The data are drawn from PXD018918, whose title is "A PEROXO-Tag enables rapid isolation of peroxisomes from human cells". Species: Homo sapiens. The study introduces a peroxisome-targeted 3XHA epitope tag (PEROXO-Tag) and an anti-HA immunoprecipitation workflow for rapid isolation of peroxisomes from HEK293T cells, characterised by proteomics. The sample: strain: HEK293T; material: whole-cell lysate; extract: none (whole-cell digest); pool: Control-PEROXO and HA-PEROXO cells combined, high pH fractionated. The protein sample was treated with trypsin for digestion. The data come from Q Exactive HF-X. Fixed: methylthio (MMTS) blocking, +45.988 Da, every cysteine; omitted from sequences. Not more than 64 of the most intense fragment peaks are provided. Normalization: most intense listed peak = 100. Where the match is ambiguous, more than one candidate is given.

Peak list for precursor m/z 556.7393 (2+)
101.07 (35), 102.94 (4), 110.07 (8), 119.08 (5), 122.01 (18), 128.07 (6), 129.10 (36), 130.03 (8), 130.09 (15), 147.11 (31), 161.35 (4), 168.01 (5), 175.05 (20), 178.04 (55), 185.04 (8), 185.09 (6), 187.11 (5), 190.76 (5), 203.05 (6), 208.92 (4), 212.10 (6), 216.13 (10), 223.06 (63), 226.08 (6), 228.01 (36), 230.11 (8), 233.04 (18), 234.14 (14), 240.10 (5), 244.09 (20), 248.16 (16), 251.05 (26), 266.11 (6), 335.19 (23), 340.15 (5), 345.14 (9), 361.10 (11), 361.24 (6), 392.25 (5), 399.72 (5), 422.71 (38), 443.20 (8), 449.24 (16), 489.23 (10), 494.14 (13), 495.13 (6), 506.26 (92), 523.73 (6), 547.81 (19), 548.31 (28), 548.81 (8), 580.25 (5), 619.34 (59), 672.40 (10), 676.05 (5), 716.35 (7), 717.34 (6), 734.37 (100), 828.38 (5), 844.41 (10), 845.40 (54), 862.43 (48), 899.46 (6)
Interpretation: CTQDLGNSTK 0.99
Theoretical neutral mass: 1111.4638 Da
Matched intensity: 68%
Bonds covered: 8 of 9
Source protein: Talin-1 (TLN1, Q9Y490)
Taxon: Homo sapiens
Order not fixed by the main ion series: C1-T2
Marked peaks:
ion	m/z
y1 +K	147.11
y2 +T	248.16
y3 +S	335.19
y4 +N	449.24
y5 +G	506.26
y6 +L	619.34
y7 +D	734.37
y8 +Q	862.43
b2 +CT	251.05
b4 +QD	494.14
y1-H2O	129.10
y1-NH3	130.09
y5-NH3	489.23
y7-NH3	717.34
y8-H2O	844.41
y8-NH3	845.40
y8-H2O++	422.71
b2-H2O	233.04
b3-H2O	361.10
a1	122.01
a2	223.06
int. TQ-H2O	212.10
int. TQ	230.11
int. QD	244.09
int. TQD	345.14
imm Q	101.07